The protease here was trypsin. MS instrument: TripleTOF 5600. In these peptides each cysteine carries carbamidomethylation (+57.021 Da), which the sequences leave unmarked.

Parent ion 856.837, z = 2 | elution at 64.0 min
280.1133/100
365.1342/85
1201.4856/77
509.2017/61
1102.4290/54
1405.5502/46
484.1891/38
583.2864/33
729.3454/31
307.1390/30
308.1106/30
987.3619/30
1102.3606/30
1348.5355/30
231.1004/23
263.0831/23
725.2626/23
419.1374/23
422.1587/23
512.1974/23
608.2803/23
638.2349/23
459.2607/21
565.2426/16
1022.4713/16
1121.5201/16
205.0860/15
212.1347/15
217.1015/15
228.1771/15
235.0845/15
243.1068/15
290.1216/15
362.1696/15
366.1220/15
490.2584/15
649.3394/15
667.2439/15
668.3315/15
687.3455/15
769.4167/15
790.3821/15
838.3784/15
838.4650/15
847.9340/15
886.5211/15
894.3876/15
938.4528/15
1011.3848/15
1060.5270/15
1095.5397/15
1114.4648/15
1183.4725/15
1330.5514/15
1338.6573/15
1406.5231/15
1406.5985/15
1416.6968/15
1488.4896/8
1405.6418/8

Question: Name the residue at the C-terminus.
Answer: K, lysine.

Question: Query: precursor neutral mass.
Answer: Take the m/z, subtract 1.00728, multiply what remains by 2, and you get 1711.659 Da.

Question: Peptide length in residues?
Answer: Its length is 14 residues.

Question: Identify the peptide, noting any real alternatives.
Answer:
- CFGFVDFDSESDCK [0.99]

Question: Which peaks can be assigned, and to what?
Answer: 280.11: a2 | 290.12: y2-NH3 | 307.14: y2 | 308.11: b2 | 362.17: internal FVD | 365.13: b3 | 419.14: internal DSES | 509.20: y4 | 512.20: b4 | 638.23: y5 | 725.26: y6 | 987.36: y8 | 1183.47: y10-H2O | 1201.49: y10 | 1330.55: y11-H2O | 1348.54: y11 | 1405.55: y12 | 1406.52: b12

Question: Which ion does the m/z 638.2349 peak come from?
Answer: Assignment for m/z 638.2349: y5, i.e. the last 5 residues (ESDCK), charge 1+.

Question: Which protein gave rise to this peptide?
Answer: Nucleolin (GSONMT00018656001, A0A060XSE1), residues 541 to 554 (other genes whose proteins hold it: 1).